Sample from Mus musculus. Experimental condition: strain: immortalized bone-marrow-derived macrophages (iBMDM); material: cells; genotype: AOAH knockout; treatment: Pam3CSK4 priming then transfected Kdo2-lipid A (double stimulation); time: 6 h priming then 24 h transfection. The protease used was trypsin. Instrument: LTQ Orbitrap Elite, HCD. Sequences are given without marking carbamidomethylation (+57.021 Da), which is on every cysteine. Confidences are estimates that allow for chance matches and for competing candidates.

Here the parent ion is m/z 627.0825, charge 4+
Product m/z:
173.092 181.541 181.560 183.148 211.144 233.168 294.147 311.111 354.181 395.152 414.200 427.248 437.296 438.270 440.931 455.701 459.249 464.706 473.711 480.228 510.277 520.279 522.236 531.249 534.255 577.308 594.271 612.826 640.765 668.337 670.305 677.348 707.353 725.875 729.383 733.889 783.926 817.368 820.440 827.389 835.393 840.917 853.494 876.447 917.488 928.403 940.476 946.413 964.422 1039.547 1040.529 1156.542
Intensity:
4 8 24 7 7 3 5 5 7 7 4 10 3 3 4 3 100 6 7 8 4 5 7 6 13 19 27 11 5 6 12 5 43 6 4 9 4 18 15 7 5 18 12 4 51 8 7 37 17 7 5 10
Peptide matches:
1. IRDTPEDIVLEAPASGLAFHPTR, 90%
Modified residues: none | Monoisotopic mass: 2504.3023 Da | Precursor error: -0.6 ppm | From protein: WD repeat-containing protein 55 (Wdr55, Q9CX97) | Position in protein: 29-51 | Precursor neutral mass: 2504.301 Da | Order taken from the database: I1-D7, P13-F19, H20-R23
Annotated peaks: {"b7++": 414.200, "y4": 510.277, "b9++": 520.279, "y11++": 577.308, "y12++": 612.826, "b12-NH3++": 668.337, "y13++": 677.348, "y14++": 733.889, "b7": 827.389, "b8": 940.476, "b9": 1039.547}
Further peaks fit a co-eluting peptide: EATEKEFEPLLNWM(ox)K (3+), giving y2 294.147, y3 480.228, y4 594.271, y5 707.353, y6 820.440, y7 917.488, b8 964.422